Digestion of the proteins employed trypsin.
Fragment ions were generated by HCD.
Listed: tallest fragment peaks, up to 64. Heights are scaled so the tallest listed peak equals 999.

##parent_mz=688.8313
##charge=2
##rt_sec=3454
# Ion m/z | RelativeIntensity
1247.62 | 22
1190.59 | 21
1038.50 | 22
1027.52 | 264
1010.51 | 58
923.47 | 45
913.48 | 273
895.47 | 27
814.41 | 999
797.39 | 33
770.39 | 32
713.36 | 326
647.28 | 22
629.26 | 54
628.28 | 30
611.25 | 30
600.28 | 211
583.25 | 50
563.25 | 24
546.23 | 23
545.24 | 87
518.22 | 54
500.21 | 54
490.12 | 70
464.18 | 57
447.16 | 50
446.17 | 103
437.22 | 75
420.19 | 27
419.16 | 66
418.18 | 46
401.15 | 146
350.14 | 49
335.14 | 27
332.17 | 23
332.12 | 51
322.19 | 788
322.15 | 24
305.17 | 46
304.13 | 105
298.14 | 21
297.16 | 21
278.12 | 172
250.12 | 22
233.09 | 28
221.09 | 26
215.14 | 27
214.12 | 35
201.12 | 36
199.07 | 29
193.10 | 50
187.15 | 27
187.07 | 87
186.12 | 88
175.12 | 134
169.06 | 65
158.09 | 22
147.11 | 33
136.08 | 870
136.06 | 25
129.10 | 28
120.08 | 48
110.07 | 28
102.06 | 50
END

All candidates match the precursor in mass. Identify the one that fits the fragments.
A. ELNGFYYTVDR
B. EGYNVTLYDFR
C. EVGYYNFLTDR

Answer: B, EGYNVTLYDFR. Series b and y, matched ions: 2 for A, 13 for B and 2 for C.

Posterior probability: 99%
Labelled peaks: 102.06 = a(1); 120.08 = imm F; 136.08 = imm Y; 158.09 = y(1)-NH3; 169.06 = b(2)-H2O; 175.12 = y(1); 186.12 = NV-CO internal; 187.07 = b(2); 187.15 = TL-CO internal; 193.10 = GY-CO internal; 201.12 = VT internal; 214.12 = NV internal; 215.14 = TL internal; 221.09 = GY internal; 250.12 = YN-CO internal; 278.12 = YN internal; 322.19 = y(2); 335.14 = GYN internal; 350.14 = b(3); 420.19 = y(3)-NH3; 437.22 = y(3); 446.17 = b(4)-H2O; 447.16 = b(4)-NH3; 464.18 = b(4); 545.24 = b(5)-H2O; 563.25 = b(5); 583.25 = y(4)-NH3; 600.28 = y(4); 713.36 = y(5); 797.39 = y(6)-NH3; 814.41 = y(6); 895.47 = y(7)-H2O; 913.48 = y(7); 1027.52 = y(8); 1190.59 = y(9)